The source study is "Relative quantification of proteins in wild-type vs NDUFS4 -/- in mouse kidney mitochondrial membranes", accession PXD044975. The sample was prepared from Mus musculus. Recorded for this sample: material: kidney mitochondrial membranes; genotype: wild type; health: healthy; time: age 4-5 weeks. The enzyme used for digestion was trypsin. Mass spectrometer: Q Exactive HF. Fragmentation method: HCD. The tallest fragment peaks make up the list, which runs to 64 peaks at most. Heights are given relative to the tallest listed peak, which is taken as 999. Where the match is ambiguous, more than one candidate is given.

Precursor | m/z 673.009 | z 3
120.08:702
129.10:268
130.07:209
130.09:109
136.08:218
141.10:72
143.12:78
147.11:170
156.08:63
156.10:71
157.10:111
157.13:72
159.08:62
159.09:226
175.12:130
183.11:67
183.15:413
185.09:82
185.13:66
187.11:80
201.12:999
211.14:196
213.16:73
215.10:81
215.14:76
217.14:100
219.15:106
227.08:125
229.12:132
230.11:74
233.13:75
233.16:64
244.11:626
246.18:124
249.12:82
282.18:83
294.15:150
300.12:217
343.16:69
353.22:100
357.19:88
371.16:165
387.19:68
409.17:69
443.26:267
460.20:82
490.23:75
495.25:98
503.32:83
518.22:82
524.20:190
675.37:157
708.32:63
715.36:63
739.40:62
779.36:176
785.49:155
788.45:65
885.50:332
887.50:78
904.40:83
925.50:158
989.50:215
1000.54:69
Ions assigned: 201.12 [a2], 120.08 [imm(F)], 885.50 [y8], 129.10 [y1-H2O], 443.26 [y8 2+], 300.12 [internal-PSD], 147.11 [y1], 371.16 [internal-PSDA], 675.37 [y6], 229.12 [b2], 246.18 [y2], 130.09 [y1-NH3], 904.40 [b9], 503.32 [y4], 518.22 [internal-PSDAF], 1000.54 [y9], 387.19 [internal-TGLD], 788.45 [y7]
Best match: DIPSDAFTGLDPLGDKEVK, probability 99%
PTMs: none
Chemical formula: C89H141N21O32
Calculated monoisotopic mass: 2016.0052 Da
Share of listed intensity explained: 42%
Cleavages seen: 9 of 18
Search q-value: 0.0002
From protein: Disabled homolog 2 (Dab2, P98078)
Taxon: Mus musculus
Stretches of unproven order: D1-I2, P3-G9, G14-D15, K16-E17